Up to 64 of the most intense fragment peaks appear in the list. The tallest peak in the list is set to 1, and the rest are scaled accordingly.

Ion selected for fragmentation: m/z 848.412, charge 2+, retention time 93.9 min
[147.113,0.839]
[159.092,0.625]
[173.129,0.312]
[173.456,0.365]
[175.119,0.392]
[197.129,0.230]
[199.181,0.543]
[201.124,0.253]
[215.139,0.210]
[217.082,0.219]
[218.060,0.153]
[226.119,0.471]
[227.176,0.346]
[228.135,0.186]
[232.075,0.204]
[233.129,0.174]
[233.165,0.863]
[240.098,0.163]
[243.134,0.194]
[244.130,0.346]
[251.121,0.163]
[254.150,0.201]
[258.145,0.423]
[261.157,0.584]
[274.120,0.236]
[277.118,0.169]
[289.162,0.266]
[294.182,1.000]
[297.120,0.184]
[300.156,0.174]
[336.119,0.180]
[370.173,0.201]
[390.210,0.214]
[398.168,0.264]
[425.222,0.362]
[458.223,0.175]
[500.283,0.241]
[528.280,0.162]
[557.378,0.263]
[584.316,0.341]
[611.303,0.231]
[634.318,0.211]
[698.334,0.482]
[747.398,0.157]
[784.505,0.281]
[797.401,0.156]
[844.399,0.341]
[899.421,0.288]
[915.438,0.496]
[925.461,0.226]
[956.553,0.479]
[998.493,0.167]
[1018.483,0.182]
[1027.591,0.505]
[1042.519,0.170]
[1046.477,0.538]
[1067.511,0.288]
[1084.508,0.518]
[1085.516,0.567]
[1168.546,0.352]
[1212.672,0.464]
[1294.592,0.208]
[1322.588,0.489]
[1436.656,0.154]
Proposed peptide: KDGNLGADGAVSWMFK
Estimated probability: 0.99
Mods: none
Monoisotopic mass: 1694.8086 Da
Backbone bonds with an ion: 9 of 15
Protein match: Probable transcriptional regulatory protein FN1661 (FN1661, Q8RIE0)
Species: Fusobacterium nucleatum
Observed mass: 1694.809 Da
Stretches of unproven order: K1-D2, G3-L5, G6-D8, G9-A10
Marked peaks: 147.113 is y1, 159.092 is imm(W), 226.119 is b2-H2O, 228.135 is int GAV, 244.130 is b2, 258.145 is int AVS, 294.182 is y2, 398.168 is b4-NH3, 425.222 is y3, 500.283 is a5, 528.280 is b5, 611.303 is y4, 698.334 is y5, 797.401 is y6, 899.421 is b10, 925.461 is y8, 998.493 is b11, 1067.511 is b12-H2O, 1085.516 is b12, 1168.546 is y11

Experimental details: Origin (species): Fusobacterium nucleatum subsp. nucleatum ATCC 23726. Proteins were proteolysed with trypsin. MS/MS on Orbitrap Fusion, fragmentation by HCD.